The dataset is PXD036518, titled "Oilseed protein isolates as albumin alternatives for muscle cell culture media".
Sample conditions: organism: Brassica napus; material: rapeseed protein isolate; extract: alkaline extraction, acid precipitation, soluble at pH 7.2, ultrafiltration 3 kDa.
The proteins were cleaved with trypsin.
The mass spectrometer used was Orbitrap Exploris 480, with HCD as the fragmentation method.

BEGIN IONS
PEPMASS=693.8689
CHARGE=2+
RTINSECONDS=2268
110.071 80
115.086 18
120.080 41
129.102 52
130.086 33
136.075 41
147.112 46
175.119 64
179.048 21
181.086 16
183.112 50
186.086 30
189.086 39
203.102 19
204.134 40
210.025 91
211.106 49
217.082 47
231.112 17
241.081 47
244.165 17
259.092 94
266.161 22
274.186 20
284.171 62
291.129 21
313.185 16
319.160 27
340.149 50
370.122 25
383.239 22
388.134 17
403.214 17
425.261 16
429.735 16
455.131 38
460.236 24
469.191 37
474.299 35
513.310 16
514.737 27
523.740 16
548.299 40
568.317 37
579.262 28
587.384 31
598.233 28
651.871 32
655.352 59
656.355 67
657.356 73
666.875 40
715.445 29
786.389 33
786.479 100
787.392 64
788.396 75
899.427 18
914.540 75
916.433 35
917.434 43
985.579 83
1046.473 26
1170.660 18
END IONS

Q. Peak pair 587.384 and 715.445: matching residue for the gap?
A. Gap: 128.061 | Match: glutamine (Q) | Residue mass: 128.059

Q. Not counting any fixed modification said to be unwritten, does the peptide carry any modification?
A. No, there is none to report.

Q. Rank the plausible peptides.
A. {"SEGQAQAQLTVVR": 0.99}

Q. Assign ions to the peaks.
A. 786.479 is y7, 985.579 is y9, 914.540 is y8, 175.119 is y1, 217.082 is b2, 189.086 is a2, 474.299 is y4, 587.384 is y5, 715.445 is y6, 274.186 is y2, 1170.660 is y11, 313.185 is AQL internal

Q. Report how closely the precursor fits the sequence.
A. That is an error of -2.2 ppm, since the calculated m/z is 693.8704.

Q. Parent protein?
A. Alpha-mannosidase (HID58_076743, A0ABQ7YNG0, Brassica napus), residues 686 to 698.

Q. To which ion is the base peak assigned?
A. The signal at m/z 786.479 is annotated y7: the last 7 residues (AQLTVVR), charge 1+.

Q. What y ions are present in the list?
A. y1, y2, y4, y5, y6, y7, y8, y9 and y11.